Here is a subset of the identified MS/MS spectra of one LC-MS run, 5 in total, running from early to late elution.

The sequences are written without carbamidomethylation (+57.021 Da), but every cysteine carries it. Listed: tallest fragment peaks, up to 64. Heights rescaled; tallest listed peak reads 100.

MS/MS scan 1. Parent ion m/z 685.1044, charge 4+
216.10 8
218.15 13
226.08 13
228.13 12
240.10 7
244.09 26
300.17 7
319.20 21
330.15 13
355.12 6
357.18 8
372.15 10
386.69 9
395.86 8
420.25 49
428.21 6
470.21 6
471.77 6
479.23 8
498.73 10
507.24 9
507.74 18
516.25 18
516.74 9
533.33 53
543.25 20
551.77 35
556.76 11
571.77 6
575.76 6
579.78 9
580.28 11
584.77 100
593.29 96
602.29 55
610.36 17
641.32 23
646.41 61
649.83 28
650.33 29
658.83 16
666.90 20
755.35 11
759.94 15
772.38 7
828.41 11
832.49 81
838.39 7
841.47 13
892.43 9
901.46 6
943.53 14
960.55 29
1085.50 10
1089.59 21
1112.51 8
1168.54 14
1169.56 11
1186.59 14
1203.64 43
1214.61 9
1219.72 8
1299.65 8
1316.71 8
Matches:
#1 (+42.01)-M(+15.99)VSHHNLTTGATLINEQWLLTTAK [90%]
Formula: C120H193N33O38S | Explained intensity: 46%
Marked peaks: 593.29 is b16+++; 832.49 is y7+; 646.41 is y6+; 533.33 is y5+; 420.25 is y4+; 1203.64 is y10+; 960.55 is y8+; 244.09 is int(NE); 319.20 is y3+; 1089.59 is y9+; 943.53 is y8-NH3+; 218.15 is y2+; 226.08 is int(NE-H2O); 228.13 is int(NL); 372.15 is int(NEQ); 1316.71 is y11+; 216.10 is int(NE-CO); 357.18 is int(INE); 300.17 is int(WL); 471.77 is y8-H2O++

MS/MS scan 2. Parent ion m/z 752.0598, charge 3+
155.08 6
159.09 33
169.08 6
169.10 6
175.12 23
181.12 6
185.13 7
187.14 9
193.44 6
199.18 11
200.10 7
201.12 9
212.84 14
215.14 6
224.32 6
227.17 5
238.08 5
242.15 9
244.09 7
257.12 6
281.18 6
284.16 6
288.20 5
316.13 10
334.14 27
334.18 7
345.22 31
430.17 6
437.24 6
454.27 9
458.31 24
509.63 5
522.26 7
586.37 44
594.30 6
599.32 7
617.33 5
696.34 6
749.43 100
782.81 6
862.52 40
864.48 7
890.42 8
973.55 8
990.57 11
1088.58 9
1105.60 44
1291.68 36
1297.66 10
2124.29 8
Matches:
#1 YSTIGLAQQWDQLYQLGLR picked at isotope +1 [90%]
Formula: C103H157N27O30 | Explained intensity: 72% | Protein: Spectrin alpha chain, erythrocytic 1 (SPTA1, P02549)
Marked peaks: 749.43 is y6+; 586.37 is y5+; 1105.60 is y9+; 862.52 is y7+; 1291.68 is y10+; 159.09 is immonium W; 345.22 is y3+; 334.14 is b3-H2O+; 458.31 is y4+; 175.12 is y1+; 990.57 is y8+; 1088.58 is y9-NH3+; 187.14 is int(TI-CO); 242.15 is int(QL); 973.55 is y8-NH3+; 200.10 is int(AQ); 185.13 is int(LA); 244.09 is int(DQ); 215.14 is int(TI); 430.17 is int(QWD); 257.12 is int(QQ); 288.20 is y2+; 617.33 is b6-H2O+

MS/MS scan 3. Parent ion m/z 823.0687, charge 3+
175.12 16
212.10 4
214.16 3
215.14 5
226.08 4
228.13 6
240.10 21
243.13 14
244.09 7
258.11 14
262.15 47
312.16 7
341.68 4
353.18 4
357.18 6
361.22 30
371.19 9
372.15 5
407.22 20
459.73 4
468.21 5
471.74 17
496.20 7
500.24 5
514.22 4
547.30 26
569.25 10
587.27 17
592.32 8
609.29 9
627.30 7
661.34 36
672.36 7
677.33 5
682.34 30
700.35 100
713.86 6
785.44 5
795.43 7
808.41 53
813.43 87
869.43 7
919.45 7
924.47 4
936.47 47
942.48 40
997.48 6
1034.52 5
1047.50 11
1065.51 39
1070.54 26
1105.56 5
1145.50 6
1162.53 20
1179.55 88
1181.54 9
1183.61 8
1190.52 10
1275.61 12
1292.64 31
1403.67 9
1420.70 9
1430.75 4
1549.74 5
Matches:
#1 (+42.01)-M(+15.99)LNTSSLLEQLNEQFNWVSR [99%]
Formula: C107H167N29O36S | Explained intensity: 54% | Protein: Clusterin (CLU, P10909)
Marked peaks: 1179.55 is y9+; 808.41 is y6+; 262.15 is y2+; 936.47 is y7+; 1065.51 is y8+; 661.34 is y5+; 1292.64 is y10+; 361.22 is y3+; 547.30 is y4+; 240.10 is int(EQ-H2O); 1162.53 is y9-NH3+; 175.12 is y1+; 258.11 is int(EQ); 243.13 is int(LE); 1275.61 is y10-NH3+; 1047.50 is b9+; 371.19 is int(LEQ); 1403.67 is y11-NH3+; 1420.70 is y11+; 919.45 is y7-NH3+; 244.09 is int(NE); 228.13 is int(LN); 357.18 is int(LNE); 1549.74 is y12+; 372.15 is int(NEQ); 215.14 is int(LE-CO); 353.18 is b3-CH4SO+; 459.73 is y7-H2O++; 226.08 is int(NE-H2O)

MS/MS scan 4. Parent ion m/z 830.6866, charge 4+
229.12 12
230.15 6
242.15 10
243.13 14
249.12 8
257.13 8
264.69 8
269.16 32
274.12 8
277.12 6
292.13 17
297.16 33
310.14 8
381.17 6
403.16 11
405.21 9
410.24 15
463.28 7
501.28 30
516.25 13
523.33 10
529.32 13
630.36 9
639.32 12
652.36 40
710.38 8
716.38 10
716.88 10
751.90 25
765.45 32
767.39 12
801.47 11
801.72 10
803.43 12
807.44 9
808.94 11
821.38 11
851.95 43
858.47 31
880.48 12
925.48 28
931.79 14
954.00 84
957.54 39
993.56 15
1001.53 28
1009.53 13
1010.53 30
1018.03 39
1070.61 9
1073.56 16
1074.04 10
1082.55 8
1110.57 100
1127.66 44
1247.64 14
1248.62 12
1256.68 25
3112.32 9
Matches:
#1 DLPAQLLELYQQGFSLAALHPFVQPTHER picked at isotope +1 [85%]
Formula: C153H232N40O43 | Explained intensity: 51% | Protein: Raftlin (RFTN1, Q14699)
Marked peaks: 1110.57 is y9+; 954.00 is y17++; 851.95 is y15++; 652.36 is int(PAQLLE); 1018.03 is y18++; 297.16 is int(PAQ); 925.48 is y16++; 751.90 is y13++; 292.13 is int(GFS); 1073.56 is y19-NH3++; 993.56 is b9+; 410.24 is int(LPAQ); 1247.64 is y10+; 1009.53 is y18-NH3++; 880.48 is b8+; 229.12 is b2+; 767.39 is y6+; 639.32 is y5+; 716.88 is y12++ 13C; 716.38 is y12++; 523.33 is int(PAQLL); 405.21 is int(LYQ); 274.12 is int(GFS-H2O)

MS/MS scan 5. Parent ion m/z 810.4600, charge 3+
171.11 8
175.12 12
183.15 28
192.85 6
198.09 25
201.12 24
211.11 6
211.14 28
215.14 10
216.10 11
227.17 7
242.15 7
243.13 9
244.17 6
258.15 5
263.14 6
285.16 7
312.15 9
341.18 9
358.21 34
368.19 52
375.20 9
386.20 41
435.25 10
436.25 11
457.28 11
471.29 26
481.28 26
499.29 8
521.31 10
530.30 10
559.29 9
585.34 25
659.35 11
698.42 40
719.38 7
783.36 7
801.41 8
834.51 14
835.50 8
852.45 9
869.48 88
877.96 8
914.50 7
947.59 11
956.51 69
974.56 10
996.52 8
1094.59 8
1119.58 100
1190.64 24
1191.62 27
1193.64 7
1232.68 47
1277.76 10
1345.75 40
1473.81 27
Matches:
#1 GLNTIPLFVQLLYSPIENIQR picked at isotope +1 [90%]
Formula: C113H182N28O31 | Explained intensity: 76% | Protein: Catenin beta-1 (CTNNB1, P35222)
Marked peaks: 1119.58 is y9+; 869.48 is y7+; 956.51 is y8+; 368.19 is b4-H2O+; 1232.68 is y10+; 386.20 is b4+; 698.42 is int(PLFVQL); 1345.75 is y11+; 358.21 is int(PLF); 183.15 is int(IP-CO); 211.14 is int(IP); 1473.81 is y12+; 481.28 is b5-H2O+; 471.29 is a5+; 198.09 is int(NT-H2O); 585.34 is int(PLFVQ); 175.12 is y1+; 457.28 is int(PLFV); 216.10 is int(NT); 659.35 is y5+; 215.14 is int(TI); 530.30 is y4+; 435.25 is y7++; 375.20 is int(FVQ); 852.45 is y7-NH3+; 243.13 is int(IE); 171.11 is b2+; 499.29 is b5+; 242.15 is int(QL); 285.16 is b3+; 227.17 is int(LL)

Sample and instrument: Material from Homo sapiens was analysed. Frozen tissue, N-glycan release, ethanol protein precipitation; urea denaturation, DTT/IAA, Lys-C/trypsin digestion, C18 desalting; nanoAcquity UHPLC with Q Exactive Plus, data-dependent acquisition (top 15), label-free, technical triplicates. Recorded for this sample: material: lung tissue; clinical group: adjacent non-malignant lung tissue; method: nanoLC-MS/MS, Q Exactive Plus, data-dependent, label-free. Proteins were digested with trypsin. Peptide fragmentation: HCD.